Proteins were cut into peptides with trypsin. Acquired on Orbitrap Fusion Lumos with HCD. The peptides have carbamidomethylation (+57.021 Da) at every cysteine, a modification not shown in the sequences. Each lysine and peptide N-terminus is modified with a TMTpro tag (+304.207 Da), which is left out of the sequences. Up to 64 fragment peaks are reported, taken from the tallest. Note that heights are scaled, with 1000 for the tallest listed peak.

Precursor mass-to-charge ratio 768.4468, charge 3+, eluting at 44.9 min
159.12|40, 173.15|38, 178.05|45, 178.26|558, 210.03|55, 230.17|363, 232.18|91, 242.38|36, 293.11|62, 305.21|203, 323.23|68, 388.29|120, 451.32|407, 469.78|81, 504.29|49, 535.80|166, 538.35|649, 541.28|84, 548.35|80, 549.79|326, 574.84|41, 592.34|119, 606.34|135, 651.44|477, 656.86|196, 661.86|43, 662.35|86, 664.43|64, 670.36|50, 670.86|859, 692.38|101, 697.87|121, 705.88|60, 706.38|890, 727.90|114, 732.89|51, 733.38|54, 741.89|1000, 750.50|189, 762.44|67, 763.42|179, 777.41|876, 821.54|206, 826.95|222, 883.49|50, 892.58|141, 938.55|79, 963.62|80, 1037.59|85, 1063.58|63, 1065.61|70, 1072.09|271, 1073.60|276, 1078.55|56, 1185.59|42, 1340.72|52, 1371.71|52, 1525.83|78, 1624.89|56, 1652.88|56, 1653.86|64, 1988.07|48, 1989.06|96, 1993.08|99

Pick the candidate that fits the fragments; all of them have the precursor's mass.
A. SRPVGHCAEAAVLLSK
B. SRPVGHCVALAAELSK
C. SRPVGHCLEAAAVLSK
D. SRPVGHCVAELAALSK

C
Counting the matched b and y ions gives 10 for A, 11 for B, 20 for C and 10 for D.

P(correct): 99%
Peak assignments: tag ion at 305.21; y1 at 451.32; b6++ at 469.78; y2 at 538.35; b7-NH3++ at 541.28; b2 at 548.35; b7++ at 549.79; b8++ at 606.34; y3 at 651.44; b9-H2O++ at 661.86; b9-NH3++ at 662.35; b9++ at 670.86; b10-NH3++ at 697.87; b10++ at 706.38; b11-H2O++ at 732.89; b11-NH3++ at 733.38; b11++ at 741.89; y4 at 750.50; parent-H2O+++ at 762.44; b12++ at 777.41; y5 at 821.54; b13++ at 826.95; b14++ at 883.49; y6 at 892.58; b6 at 938.55; y7 at 963.62; b9 at 1340.72; a13 at 1624.89; b13 at 1652.88